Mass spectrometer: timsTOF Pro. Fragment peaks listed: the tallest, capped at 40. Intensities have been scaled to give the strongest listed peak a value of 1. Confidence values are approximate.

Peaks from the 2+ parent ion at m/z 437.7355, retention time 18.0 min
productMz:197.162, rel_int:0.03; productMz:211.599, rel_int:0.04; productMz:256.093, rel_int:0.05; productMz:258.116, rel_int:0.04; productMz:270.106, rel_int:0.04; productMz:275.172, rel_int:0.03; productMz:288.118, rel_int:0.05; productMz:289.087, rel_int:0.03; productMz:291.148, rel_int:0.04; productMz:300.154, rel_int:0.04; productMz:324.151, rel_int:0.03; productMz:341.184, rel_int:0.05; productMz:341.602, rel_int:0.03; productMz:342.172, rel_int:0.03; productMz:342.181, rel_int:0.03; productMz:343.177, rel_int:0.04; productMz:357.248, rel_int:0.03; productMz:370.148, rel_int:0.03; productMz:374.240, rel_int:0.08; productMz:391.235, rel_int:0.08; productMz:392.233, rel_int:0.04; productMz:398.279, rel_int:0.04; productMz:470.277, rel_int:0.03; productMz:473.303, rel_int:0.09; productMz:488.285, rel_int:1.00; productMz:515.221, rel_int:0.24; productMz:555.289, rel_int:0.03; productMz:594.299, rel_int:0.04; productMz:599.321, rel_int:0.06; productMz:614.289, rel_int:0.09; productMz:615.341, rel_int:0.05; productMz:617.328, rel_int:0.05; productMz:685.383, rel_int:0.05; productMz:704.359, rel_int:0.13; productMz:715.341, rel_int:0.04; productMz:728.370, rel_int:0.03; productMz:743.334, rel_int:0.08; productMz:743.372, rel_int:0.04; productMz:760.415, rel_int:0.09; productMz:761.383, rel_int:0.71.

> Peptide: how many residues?
The peptide is 8 residues long.

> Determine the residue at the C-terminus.
Residue: lysine (K).

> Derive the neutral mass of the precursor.
873.456 Da, where the mass equals 2 times (m/z − 1.00728).

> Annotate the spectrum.
391.24 -> y3 +PFK, 488.29 -> y4 +P, 617.33 -> y5 +E, 704.36 -> y6 +S, 761.38 -> y7 +G, 728.37 -> b7, 470.28 -> y4-H2O, 599.32 -> y5-H2O, 743.37 -> y7-H2O, 342.18 -> PPF internal

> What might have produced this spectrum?
IGSEPPFK
Match probability: 0.99

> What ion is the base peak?
m/z 488.285 = y4; the last 4 residues (PPFK), charge 1+.